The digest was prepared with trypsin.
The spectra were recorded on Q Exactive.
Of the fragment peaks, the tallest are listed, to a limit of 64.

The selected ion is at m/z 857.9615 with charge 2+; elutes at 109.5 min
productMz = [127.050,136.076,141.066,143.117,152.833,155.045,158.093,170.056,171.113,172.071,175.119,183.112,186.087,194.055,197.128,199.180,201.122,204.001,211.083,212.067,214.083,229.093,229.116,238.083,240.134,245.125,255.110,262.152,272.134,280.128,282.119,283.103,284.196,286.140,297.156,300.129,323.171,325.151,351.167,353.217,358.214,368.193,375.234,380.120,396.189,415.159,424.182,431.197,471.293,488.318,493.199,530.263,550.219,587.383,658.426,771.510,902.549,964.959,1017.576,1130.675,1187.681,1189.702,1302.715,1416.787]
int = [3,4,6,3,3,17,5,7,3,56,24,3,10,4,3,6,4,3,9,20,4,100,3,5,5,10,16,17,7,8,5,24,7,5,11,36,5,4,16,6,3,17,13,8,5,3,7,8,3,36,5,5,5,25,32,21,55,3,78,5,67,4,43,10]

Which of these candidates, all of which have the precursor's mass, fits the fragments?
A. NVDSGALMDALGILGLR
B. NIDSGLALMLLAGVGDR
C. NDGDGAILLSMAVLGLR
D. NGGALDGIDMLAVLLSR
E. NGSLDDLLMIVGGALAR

D fits best. A count of matched b and y ions gives 1 for A, 1 for B, 1 for C, 14 for D and 2 for E.

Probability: 99%
Fragment assignments: 175.119 (y1), 262.152 (y2), 375.234 (y3), 488.318 (y4), 587.383 (y5), 658.426 (y6), 771.510 (y7), 902.549 (y8), 1017.576 (y9), 1187.681 (y11), 1302.715 (y12), 172.071 (b2), 229.093 (b3), 300.129 (b4), 158.093 (y1-NH3), 245.125 (y2-NH3), 471.293 (y4-NH3), 155.045 (b2-NH3), 211.083 (b3-H2O), 212.067 (b3-NH3), 282.119 (b4-H2O), 283.103 (b4-NH3), 396.189 (b5-NH3), 272.134 (a4), 143.117 (int(GI-CO)), 171.113 (int(GI)), 183.112 (int(LS-H2O)), 186.087 (int(GGA)), 201.122 (int(LS)), 284.196 (int(LAV)), 286.140 (int(LDG)), 431.197 (int(DMLA))